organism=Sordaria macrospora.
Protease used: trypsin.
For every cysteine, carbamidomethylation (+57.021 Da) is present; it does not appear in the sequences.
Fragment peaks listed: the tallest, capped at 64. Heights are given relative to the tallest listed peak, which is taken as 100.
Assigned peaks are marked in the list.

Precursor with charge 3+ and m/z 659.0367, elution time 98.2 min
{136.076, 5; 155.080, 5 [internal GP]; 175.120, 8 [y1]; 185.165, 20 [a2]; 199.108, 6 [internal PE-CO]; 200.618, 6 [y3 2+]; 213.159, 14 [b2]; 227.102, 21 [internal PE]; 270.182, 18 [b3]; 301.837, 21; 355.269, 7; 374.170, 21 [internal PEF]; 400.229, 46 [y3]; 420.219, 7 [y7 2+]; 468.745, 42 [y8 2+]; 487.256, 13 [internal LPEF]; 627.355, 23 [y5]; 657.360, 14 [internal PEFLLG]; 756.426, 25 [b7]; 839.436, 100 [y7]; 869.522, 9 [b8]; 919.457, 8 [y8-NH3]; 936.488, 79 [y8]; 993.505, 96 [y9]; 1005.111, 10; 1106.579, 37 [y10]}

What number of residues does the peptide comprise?
Residues: 18.

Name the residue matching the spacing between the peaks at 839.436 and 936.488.
The step is 97.052; proline (P) has residue mass 97.053 and matches it.

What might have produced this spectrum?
{"VLGLPEFLLGPPDNIPQR": "99%"}

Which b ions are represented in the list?
b2, b3, b7 and b8.

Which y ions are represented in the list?
y1, y3, y5, y7, y8, y9 and y10.

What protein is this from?
Protein kinase domain-containing protein (SMACR_02506, A0A8S8ZEL1), residues 673 to 690.

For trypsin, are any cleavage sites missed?
None.